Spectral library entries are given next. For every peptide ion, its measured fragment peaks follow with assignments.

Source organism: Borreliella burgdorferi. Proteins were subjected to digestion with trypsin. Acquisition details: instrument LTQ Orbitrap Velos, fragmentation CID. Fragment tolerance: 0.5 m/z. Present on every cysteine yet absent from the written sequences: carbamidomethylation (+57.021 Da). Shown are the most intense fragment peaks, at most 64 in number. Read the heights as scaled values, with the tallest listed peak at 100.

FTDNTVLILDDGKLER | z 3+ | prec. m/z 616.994
221.1 4 a2+
249.2 4 b2+
402.3 3
416.5 2
473.3 4 y8++
528.4 2
529.6 4
530.4 2
540.3 2
542.3 2
554.3 2
555.3 2
556.4 2
557.3 2
562.1 2
568.1 3
570.5 2
571.4 2
572.3 3
573.3 4
579.1 2 b5+
580.4 7
581.4 6
585.0 2
586.2 11 y10++
587.1 9
589.9 3
590.8 3
593.1 2
594.0 4
595.1 8
596.1 5
597.0 4
598.3 34
599.3 31
600.4 5
601.6 6
602.5 9 y5+
604.3 5
605.4 21
606.2 6
607.6 10
608.6 8
609.7 3
611.0 13 p-H2O+++
636.0 11 y11++
686.7 7
717.0 13 b13++
734.6 3
743.7 12 y13++
744.6 2
756.7 2
792.3 15
793.1 6
801.1 100 y14++
802.0 13
832.4 2 y7+
842.4 3
843.1 5
847.7 2
851.7 35 y15++
852.5 5
856.7 24
857.5 4
Confidence: high

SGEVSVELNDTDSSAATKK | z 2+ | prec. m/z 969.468
373.3 9 b4+
442.3 12 b5-H2O+
447.6 6
484.6 7
524.2 6
541.3 8 b6-H2O+
571.3 10
605.5 13 y6+
652.3 7
670.3 19 b7-H2O+
681.4 7 y13-H2O++
684.5 8
688.5 14 b7+
692.5 70 y7+
693.5 21 y7+ 13C
739.9 12 y14++
740.6 7
765.6 7
783.3 46 y15++ or b8-H2O+
784.0 19
801.4 9 b8+
807.4 9 y8+
808.6 7
833.2 38 y16++
896.7 8
897.4 7
907.6 11
908.5 49 y9+
909.6 25 y9+ 13C
915.6 10 b9+
947.6 7
951.5 55
952.3 12
960.7 84 p-H2O++
961.6 21
1005.5 6 y10-H2O+
1006.4 6 y10-NH3+
1023.5 23 y10+
1024.6 22
1030.5 17 b10+
1119.8 11
1120.6 12 y11-NH3+
1137.5 100 y11+
1138.6 33 y11+ 13C
1229.7 7 b12-NH3+
1232.6 13 y12-H2O+
1233.7 11
1245.8 11
1246.6 26 b12+
1247.7 15 b12+ 13C
1250.6 97 y12+
1251.6 45 y12+ 13C
1344.8 6
1361.6 33
1362.7 22
1379.0 15
1379.8 98 y13+
1380.7 38 y13+ 13C
1461.8 6 y14-NH3+
1478.9 15 y14+
1479.8 11 y14+ 13C
1562.8 12 b16+
1565.8 21 y15+
1566.9 27
Confidence: high

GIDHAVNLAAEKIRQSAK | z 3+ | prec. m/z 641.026
395.4 4
415.8 5
423.4 6
494.2 12 b5+
516.0 4 y9++
540.5 13
542.1 4
546.3 81 b11++ or y15+++
572.8 8
578.4 12
579.0 24
583.4 4
584.7 85 y16+++
586.5 4
589.5 5 y5+
592.6 10 b17+++
593.4 8 b6+
595.3 4
597.3 5
598.7 52
604.5 4
605.3 10
619.7 4
620.5 4
621.4 5
622.4 17 y17+++
623.6 55
625.5 4
629.2 19
629.9 28
632.2 5
635.3 49 p-H2O+++
650.6 4
665.1 17 y12++
666.1 4
685.7 4
702.5 9 y6+
703.5 4 y6+ 13C
705.8 6
714.7 52 y13++
715.6 11
741.2 9
742.2 5
745.2 7
750.2 100 y14++
751.2 19
754.6 5
809.8 4
818.7 31 y15++
819.7 10
830.6 4 y7+
831.6 6
852.4 4
866.9 4
867.7 7
876.2 49 y16++
877.1 14
879.3 7
888.2 21 b17++
889.1 7
897.2 14
898.2 5
1030.6 4 y9+
1091.6 4 b11+
Confidence: high